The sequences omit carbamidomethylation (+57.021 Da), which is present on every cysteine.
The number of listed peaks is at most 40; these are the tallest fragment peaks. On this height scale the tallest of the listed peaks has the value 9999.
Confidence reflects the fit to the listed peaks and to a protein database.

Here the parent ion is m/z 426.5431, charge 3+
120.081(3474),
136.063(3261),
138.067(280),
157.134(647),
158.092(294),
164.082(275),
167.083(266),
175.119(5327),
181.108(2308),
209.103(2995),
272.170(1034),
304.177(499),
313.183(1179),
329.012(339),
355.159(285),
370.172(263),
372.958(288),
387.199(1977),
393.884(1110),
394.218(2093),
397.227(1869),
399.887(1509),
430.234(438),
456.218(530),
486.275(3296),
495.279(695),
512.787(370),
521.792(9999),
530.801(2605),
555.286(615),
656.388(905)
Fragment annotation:
ion	m/z
imm(F)	120.081
y1-NH3	158.092
y1	175.119
a2	181.108
b2	209.103
b3-H2O	304.177
b5(2+)	313.183
y3-NH3	370.172
y3	387.199
p-H3PO4(3+)	393.884
b7-H3PO4(2+)	397.227
y4-H3PO4	456.218
y8-H3PO4(2+)	486.275
y9-H3PO4(2+)	521.792
y5-H3PO4	555.286
Suggested sequence: HAIFRVS[+79.9663]PDR - confident
Modified residues: phosphorylation on S7 | Formula: C53H85N18O17P | Monoisotopic mass: 1276.6078 Da | Precursor mass error: -0.2 ppm | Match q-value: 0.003 | Taxon: Homo sapiens | Observed mass: 1276.607 Da

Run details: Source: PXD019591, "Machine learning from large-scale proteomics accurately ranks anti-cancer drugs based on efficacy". The specimen is from Homo sapiens. Urea lysis, trypsin digestion, Oasis HLB desalting, TiO2 phosphopeptide enrichment; LC-MS/MS on Dionex UltiMate 3000 with Q Exactive Plus, 60 min gradient, data-dependent HCD acquisition. The sample: material: cancer cell line. Cleaved with trypsin. For these measurements the instrument was Q Exactive Plus.